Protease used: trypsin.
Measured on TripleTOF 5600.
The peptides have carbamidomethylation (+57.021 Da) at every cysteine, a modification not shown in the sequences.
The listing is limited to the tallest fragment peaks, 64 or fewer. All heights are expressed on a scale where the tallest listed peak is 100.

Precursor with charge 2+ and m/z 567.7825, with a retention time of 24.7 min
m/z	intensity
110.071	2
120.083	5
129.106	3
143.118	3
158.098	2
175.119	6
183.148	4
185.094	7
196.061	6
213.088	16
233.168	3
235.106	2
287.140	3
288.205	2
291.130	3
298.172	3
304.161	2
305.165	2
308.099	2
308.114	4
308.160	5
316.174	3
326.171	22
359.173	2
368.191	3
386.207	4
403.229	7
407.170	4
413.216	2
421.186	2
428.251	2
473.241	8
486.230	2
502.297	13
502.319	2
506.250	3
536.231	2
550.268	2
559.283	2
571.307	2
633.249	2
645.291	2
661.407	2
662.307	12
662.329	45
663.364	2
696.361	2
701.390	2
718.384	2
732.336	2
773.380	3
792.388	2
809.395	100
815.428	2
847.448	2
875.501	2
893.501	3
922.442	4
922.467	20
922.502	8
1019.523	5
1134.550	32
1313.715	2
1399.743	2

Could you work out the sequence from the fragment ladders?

Charge 2+ and m/z 567.7825 put the neutral mass of the precursor at 1133.550 Da.

Reading from the C-terminal end, the y series starts at water plus a proton (19.018):
y1 175.119: +156.101 = R
y2 304.161: +129.042 = E
y3 403.229: +99.068 = V
y4 502.297: +99.068 = V
y5 662.329: +160.032 = C(+57.02)
y6 809.395: +147.066 = F
y7 922.467: +113.072 = L/I
y8 1019.523: +97.056 = P
Subtract the last y ion from the whole peptide (MH+): 115.03 = D

b ions, from the N-terminus, starting at a proton (1.007):
b2 213.088: +212.081 = a gap, perhaps D + P
b3 326.171: +113.083 = L/I
b4 473.241: +147.070 = F
b6 732.336: +259.095 = a gap, perhaps C(+57.02) + V, or M + Q
Beyond the last b ion, up to the whole peptide (MH+, less water): 384.21 = residues not identified by this step

The peptide in the match is DPIFCVVER, at 1133.554 Da by calculation. Telling L from I takes more than these masses.

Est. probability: 99%
Interpreted peaks: 809.395 y(6), 662.329 y(5), 326.171 b(3), 922.467 y(7), 213.088 b(2), 502.297 y(4), 473.241 b(4), 185.094 a(2), 403.229 y(3), 175.119 y(1), 308.160 b(3)-H2O, 1019.523 y(8), 120.083 immonium F, 386.207 y(3)-NH3, 287.140 y(2)-NH3, 298.172 a(3), 732.336 b(6), 304.161 y(2), 359.173 int CVV